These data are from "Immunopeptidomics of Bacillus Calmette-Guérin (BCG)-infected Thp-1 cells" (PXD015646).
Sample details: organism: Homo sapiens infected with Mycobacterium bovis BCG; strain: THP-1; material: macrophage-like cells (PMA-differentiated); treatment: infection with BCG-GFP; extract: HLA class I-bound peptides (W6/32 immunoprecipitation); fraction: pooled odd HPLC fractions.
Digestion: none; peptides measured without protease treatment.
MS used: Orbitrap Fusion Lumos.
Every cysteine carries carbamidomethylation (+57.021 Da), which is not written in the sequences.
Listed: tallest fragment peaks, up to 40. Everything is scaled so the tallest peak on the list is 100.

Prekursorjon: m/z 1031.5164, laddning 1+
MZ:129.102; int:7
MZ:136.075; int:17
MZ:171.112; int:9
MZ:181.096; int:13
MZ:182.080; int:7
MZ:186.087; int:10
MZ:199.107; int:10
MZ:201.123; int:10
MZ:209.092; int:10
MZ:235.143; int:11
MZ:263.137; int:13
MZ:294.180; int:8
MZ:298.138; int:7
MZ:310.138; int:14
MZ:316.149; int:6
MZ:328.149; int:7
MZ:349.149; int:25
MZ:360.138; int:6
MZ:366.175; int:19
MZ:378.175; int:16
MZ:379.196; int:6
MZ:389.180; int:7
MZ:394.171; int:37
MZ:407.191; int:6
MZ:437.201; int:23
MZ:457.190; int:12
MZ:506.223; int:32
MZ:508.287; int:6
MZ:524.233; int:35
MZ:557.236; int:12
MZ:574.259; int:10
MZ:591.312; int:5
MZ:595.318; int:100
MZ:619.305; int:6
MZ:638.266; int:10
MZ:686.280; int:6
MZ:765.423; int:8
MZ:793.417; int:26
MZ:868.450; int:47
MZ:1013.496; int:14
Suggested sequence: [-17.0265]-QPIDSIRGY
Estimated confidence: 99%
Runners-up: none
Modifications: cyclisation to pyroglutamate on the N-terminus; Error: +0.7 ppm; Matched intensity: 52%
Peaks accounted for:
MZ:129.102; int:7; id:none
MZ:136.075; int:17; id:imm Y
MZ:171.112; int:9; id:none
MZ:181.096; int:13; id:a2
MZ:182.080; int:7; id:y1
MZ:186.087; int:10; id:none
MZ:199.107; int:10; id:none
MZ:201.123; int:10; id:internal-SI
MZ:209.092; int:10; id:b2
MZ:235.143; int:11; id:none
MZ:263.137; int:13; id:none
MZ:294.180; int:8; id:a3
MZ:298.138; int:7; id:internal-IDS-H2O
MZ:310.138; int:14; id:none
MZ:316.149; int:6; id:internal-IDS
MZ:328.149; int:7; id:none
MZ:349.149; int:25; id:none
MZ:360.138; int:6; id:none
MZ:366.175; int:19; id:none
MZ:378.175; int:16; id:none
MZ:379.196; int:6; id:none
MZ:389.180; int:7; id:none
MZ:394.171; int:37; id:none
MZ:407.191; int:6; id:none
MZ:437.201; int:23; id:b4
MZ:457.190; int:12; id:none
MZ:506.223; int:32; id:b5-H2O
MZ:508.287; int:6; id:y4
MZ:524.233; int:35; id:b5
MZ:557.236; int:12; id:none
MZ:574.259; int:10; id:none
MZ:591.312; int:5; id:none
MZ:595.318; int:100; id:y5
MZ:619.305; int:6; id:b6-H2O
MZ:638.266; int:10; id:none
MZ:686.280; int:6; id:none
MZ:765.423; int:8; id:a7
MZ:793.417; int:26; id:b7
MZ:868.450; int:47; id:none
MZ:1013.496; int:14; id:precursor-H2O